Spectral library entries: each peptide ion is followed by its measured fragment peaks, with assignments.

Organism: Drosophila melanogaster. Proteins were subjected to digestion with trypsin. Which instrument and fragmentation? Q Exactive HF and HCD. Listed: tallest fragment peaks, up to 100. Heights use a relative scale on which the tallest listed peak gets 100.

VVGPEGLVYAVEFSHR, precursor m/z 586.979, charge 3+
- 101.071 (5)
- 102.055 (27) (immonium E)
- 104.053 (5)
- 110.072 (45) (immonium H)
- 120.081 (62) (immonium F)
- 127.087 (24)
- 129.102 (21)
- 130.086 (10)
- 136.076 (62) (immonium Y)
- 141.066 (5)
- 143.118 (9)
- 147.113 (16)
- 155.081 (55)
- 156.077 (100)
- 159.077 (52)
- 159.092 (17)
- 169.134 (19)
- 170.093 (6)
- 171.113 (5)
- 171.149 (72) (a2)
- 173.128 (5)
- 175.119 (32) (y1)
- 183.150 (5)
- 187.071 (32)
- 197.129 (13)
- 199.144 (20) (b2)
- 201.123 (7)
- 207.113 (6)
- 212.104 (5)
- 215.139 (5)
- 219.149 (9)
- 221.129 (5)
- 227.102 (10)
- 235.109 (5)
- 240.171 (7)
- 241.082 (7)
- 246.157 (7)
- 248.161 (18)
- 254.150 (12) (int VGP)
- 255.145 (23)
- 259.091 (7)
- 268.166 (29)
- 284.124 (20) (int GPE)
- 295.147 (5)
- 303.177 (7)
- 312.178 (6) (y2)
- 327.132 (8)
- 334.178 (5) (int VYA)
- 339.238 (6)
- 341.146 (6) (int GPEG)
- 369.213 (6)
- 393.223 (11)
- 395.233 (17)
- 397.210 (7) (int PEGL)
- 399.211 (12) (y3)
- 402.213 (11)
- 403.234 (10)
- 426.236 (15)
- 427.160 (7)
- 431.229 (10)
- 432.197 (11)
- 436.220 (5)
- 440.218 (5)
- 454.228 (7)
- 474.200 (9)
- 498.253 (77)
- 522.267 (10)
- 525.308 (8)
- 535.285 (5)
- 542.299 (13)
- 545.287 (10)
- 546.282 (24) (y4)
- 553.301 (9)
- 565.278 (19)
- 573.268 (5)
- 594.290 (8)
- 644.311 (6)
- 651.306 (8)
- 658.382 (7)
- 675.320 (29) (y5)
- 713.370 (5)
- 716.370 (5)
- 728.347 (29)
- 741.361 (12)
- 743.372 (7) (y13-H2O++)
- 774.388 (19) (y6)
- 812.440 (6)
- 840.423 (10)
- 841.426 (15)
- 845.428 (30) (y7)
- 857.422 (7)
- 898.445 (37)
- 925.465 (5)
- 927.469 (7)
- 986.466 (7)
- 995.497 (9)
- 1008.490 (48) (y8)
- 1107.557 (29) (y9)
- 1277.675 (8) (y11)
- 1278.650 (6)
Reliability: confident

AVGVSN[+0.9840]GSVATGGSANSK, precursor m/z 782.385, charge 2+
- 101.071 (6)
- 110.072 (3)
- 115.050 (3) (int GG)
- 129.066 (4)
- 129.102 (61) (y1-H2O)
- 136.075 (3)
- 138.055 (4)
- 143.118 (52) (a2)
- 145.061 (3) (int GS)
- 147.113 (4) (y1)
- 157.097 (13) (int VG)
- 171.113 (58) (b2)
- 175.119 (15)
- 187.108 (4) (int VS)
- 202.082 (5) (int NS)
- 215.139 (3)
- 226.083 (4)
- 226.119 (14) (int GVS-H2O)
- 228.134 (98) (b3)
- 232.141 (13)
- 234.144 (5) (y2)
- 240.098 (5)
- 242.150 (4)
- 243.110 (5)
- 243.134 (3)
- 244.129 (11) (int GVS)
- 260.108 (4)
- 261.091 (4)
- 280.092 (4)
- 297.119 (27)
- 297.156 (15)
- 299.207 (37) (a4)
- 311.133 (5)
- 315.166 (6) (int GSVA)
- 317.184 (3)
- 327.203 (14) (b4)
- 329.145 (5)
- 329.912 (6)
- 331.160 (4) (y3-NH3)
- 334.153 (4)
- 341.145 (4)
- 348.187 (10) (y3)
- 352.161 (15)
- 359.156 (3) (int GVSN[+0.9840])
- 371.193 (4)
- 383.156 (12)
- 386.173 (3)
- 410.156 (5)
- 411.130 (4)
- 419.227 (4) (y4)
- 428.164 (14)
- 460.875 (3)
- 466.252 (100)
- 485.184 (4)
- 563.277 (12) (y6)
- 566.257 (5)
- 584.263 (6)
- 587.248 (4)
- 603.271 (5) (y7-NH3)
- 610.280 (10) (y14-H2O++)
- 619.284 (6) (y14++)
- 620.298 (32) (y7)
- 646.995 (5)
- 647.319 (6)
- 647.657 (5)
- 648.313 (4)
- 666.330 (4)
- 704.316 (5) (y8-NH3)
- 721.347 (41) (y8)
- 751.347 (5)
- 776.363 (6)
- 792.384 (57) (y9)
- 848.396 (17)
- 858.395 (6)
- 859.407 (6)
- 891.444 (16) (y10)
- 905.416 (4)
- 906.412 (5)
- 972.477 (6)
- 978.480 (16) (y11)
- 992.450 (10)
- 1035.506 (33) (y12)
- 1036.494 (11)
- 1136.499 (6)
- 1137.482 (4)
- 1150.538 (24) (y13)
- 1151.527 (16)
- 1219.534 (11)
- 1220.533 (11) (y14-NH3)
- 1237.564 (67) (y14)
- 1239.559 (12)
- 1332.625 (6)
- 1393.630 (5)
Reliability: confident